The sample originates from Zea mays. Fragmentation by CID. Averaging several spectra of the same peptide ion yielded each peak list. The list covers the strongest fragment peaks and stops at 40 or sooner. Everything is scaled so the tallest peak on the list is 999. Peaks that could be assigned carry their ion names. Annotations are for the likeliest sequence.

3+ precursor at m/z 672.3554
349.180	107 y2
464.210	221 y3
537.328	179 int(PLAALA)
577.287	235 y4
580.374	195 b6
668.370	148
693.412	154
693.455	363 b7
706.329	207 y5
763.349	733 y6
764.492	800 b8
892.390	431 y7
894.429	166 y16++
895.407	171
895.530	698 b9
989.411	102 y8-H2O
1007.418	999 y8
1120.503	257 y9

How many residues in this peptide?
The peptide is 18 residues long.

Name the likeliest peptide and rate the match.
VKPLAALAMIDEGELDW(ox)K
Match probability: 99%
Also possible: nothing close

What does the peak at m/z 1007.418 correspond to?
It is y8 at m/z 1007.418: the last 8 residues (DEGELDWK), charge 1+.